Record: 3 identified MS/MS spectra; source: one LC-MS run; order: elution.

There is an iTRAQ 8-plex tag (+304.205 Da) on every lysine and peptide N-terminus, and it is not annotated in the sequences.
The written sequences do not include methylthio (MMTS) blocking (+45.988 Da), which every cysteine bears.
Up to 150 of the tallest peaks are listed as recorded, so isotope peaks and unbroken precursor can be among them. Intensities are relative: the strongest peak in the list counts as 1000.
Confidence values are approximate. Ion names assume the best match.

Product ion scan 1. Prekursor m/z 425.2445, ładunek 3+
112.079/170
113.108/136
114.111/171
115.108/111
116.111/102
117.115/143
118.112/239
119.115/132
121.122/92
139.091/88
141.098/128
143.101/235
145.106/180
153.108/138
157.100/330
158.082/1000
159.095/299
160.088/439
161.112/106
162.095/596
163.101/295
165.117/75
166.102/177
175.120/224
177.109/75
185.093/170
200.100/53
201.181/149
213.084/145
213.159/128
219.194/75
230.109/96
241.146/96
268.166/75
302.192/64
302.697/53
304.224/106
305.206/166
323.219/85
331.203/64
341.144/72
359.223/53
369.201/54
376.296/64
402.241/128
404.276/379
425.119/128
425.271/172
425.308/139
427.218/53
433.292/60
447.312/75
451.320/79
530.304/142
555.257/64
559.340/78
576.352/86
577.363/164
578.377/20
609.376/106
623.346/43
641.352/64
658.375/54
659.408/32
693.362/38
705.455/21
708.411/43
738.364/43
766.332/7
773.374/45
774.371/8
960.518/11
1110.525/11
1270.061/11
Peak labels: 175.120 -> y1 +R, 331.203 -> y3 +GV, 402.241 -> y4 +A, 530.304 -> y6 +GA, 658.375 -> y7 +Q, 773.374 -> y8 +D, 404.276 -> b1 +V, 427.218 -> y9-NH3^2, 113.108 -> reporter, 114.111 -> reporter, 115.108 -> reporter, 116.111 -> reporter, 117.115 -> reporter, 118.112 -> reporter, 119.115 -> reporter, 121.122 -> reporter, 774.371 -> y8+i
Leading candidate: VPDQGAAGVR
Confidence: probable, 90%
Explained intensity: 23%
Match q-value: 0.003
Taxon: Homo sapiens

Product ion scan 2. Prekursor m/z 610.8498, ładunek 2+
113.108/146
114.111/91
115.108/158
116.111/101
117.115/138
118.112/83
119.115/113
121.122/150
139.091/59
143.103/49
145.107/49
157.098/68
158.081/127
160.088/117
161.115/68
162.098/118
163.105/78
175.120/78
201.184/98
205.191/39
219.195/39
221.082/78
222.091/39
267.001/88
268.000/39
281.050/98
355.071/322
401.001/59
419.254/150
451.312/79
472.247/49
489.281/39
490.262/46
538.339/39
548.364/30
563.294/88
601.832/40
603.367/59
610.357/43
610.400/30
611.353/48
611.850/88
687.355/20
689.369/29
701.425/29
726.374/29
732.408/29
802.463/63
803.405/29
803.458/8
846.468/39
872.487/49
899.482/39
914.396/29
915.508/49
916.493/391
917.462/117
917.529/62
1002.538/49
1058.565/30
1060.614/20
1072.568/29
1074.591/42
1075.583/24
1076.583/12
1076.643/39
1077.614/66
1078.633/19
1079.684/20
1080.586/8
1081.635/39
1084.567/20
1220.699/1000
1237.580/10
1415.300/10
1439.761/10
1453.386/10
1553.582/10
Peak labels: 175.120 -> y1 +R, 489.281 -> y4 +NIS, 689.369 -> y6 +AE, 419.254 -> b1 +N, 603.367 -> b3 +LA, 732.408 -> b4 +E, 846.468 -> b5 +N, 472.247 -> y4-NH3, 601.832 -> prec-H2O^2, 1220.699 -> prec, 113.108 -> reporter, 114.111 -> reporter, 115.108 -> reporter, 116.111 -> reporter, 117.115 -> reporter, 118.112 -> reporter, 119.115 -> reporter, 121.122 -> reporter
Leading candidate: NLAENISR
Confidence: probable, 90%
Explained intensity: 42%
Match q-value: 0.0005

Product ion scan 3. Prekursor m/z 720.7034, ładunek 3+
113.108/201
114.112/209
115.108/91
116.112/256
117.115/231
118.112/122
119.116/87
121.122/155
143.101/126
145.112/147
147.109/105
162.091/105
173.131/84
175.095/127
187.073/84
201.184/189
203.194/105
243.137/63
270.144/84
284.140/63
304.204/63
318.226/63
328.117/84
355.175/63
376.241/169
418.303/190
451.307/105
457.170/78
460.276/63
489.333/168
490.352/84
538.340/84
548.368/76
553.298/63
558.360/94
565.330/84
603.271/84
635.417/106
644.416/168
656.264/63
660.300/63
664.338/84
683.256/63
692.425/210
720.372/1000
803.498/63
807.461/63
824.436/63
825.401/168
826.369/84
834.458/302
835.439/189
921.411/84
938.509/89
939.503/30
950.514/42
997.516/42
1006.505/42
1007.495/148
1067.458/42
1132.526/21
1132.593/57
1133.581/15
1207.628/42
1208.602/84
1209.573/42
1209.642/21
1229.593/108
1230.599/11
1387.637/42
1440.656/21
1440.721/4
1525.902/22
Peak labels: 644.416 -> y6, 1132.526 -> y10, 1229.593 -> y11 +P, 418.303 -> b1 +L, 489.333 -> b2 +A, 834.458 -> b5 +SEE, 1387.637 -> b10, 558.360 -> b3-H2O, 548.368 -> a3, 113.108 -> reporter, 114.112 -> reporter, 115.108 -> reporter, 116.112 -> reporter, 117.115 -> reporter, 118.112 -> reporter, 119.116 -> reporter, 121.122 -> reporter, 1230.599 -> y11+i
Leading candidate: LASEEPPDDEEALATIR
Confidence: probable, 90%
Explained intensity: 32%
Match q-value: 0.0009
Taxon: Homo sapiens

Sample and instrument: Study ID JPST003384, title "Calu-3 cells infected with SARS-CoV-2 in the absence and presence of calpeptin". The sample derives from Homo sapiens. Conditions of this sample: strain: Calu-3; material: cells. Enzymatic digestion was performed using trypsin. Analysis was carried out on TripleTOF 5600.